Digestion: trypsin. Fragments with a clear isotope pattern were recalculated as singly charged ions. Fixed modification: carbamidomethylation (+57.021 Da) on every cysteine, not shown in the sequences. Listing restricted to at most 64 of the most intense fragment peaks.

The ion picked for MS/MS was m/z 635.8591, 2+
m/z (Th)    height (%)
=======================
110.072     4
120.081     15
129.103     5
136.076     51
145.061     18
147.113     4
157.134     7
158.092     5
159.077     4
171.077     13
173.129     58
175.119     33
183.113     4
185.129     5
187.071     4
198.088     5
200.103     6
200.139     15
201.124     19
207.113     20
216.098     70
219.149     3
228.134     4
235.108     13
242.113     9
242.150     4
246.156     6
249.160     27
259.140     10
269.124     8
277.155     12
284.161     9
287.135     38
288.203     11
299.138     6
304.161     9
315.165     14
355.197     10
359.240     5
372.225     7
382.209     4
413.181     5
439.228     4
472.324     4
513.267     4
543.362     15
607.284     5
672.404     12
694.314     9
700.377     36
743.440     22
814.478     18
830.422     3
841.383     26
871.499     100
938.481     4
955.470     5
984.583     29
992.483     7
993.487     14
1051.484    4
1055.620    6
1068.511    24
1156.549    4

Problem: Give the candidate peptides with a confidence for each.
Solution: SGAALGAAEALLAR
Confidence: almost certain

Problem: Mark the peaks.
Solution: 145.061 is b2; 157.134 is int. AL-CO; 158.092 is y1-NH3; 175.119 is y1; 185.129 is int. AL; 198.088 is b3-H2O; 200.103 is int. GAA; 216.098 is b3; 242.150 is int. ALG; 246.156 is y2; 259.140 is a4; 269.124 is b4-H2O; 287.135 is b4; 359.240 is y3; 372.225 is y7²⁺; 382.209 is b5-H2O; 439.228 is b6-H2O; 472.324 is y4; 543.362 is y5; 672.404 is y6; 743.440 is y7; 814.478 is y8; 871.499 is y9; 984.583 is y10; 1055.620 is y11